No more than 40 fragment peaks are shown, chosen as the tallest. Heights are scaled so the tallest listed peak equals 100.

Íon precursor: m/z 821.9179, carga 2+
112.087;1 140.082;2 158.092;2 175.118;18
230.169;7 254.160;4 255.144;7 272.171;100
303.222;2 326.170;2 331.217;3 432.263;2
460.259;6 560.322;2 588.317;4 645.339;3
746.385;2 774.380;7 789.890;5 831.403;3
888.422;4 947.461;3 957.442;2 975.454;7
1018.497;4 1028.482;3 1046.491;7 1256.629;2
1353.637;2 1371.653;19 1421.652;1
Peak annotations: 272.171: y2 | 1371.653: b12 | 175.118: y1 | 975.454: b8 | 255.144: y2-NH3 | 1046.491: b9 | 230.169: cleaved tag | 774.380: b5 | 460.259: b2 | 588.317: b3 | 888.422: b7 | 254.160: y2-H2O | 1018.497: a9 | 331.217: b1 | 645.339: b4 | 1028.482: b9-H2O | 947.461: a8 | 831.403: b6 | 957.442: b8-H2O | 746.385: a5 | 326.170: int PLD | 158.092: y1-NH3 | 560.322: a3 | 1353.637: b12-H2O | 303.222: a1 | 432.263: a2 | 1256.629: b11 | 112.087: immonium R-NH3
ID: (+229.16)-TEQGEGGSAPLDPR [99%]
Molecular formula: C65[13C]4H112N19[15N]O26
Calculated monoisotopic mass: 1641.8161 Da
Precursor error: +3.1 ppm
Protein: spermidine synthase (CHLRE_12g558450v5, A8JGX0)
Location: 258-271
Order taken from the database: P10-L11

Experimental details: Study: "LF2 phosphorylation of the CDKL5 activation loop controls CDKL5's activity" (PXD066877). The biological material was derived from Chlamydomonas reinhardtii. The sample: method: TMT 6-plex, Q Exactive Plus. Digestion: trypsin. The technique used to fragment the peptides was HCD.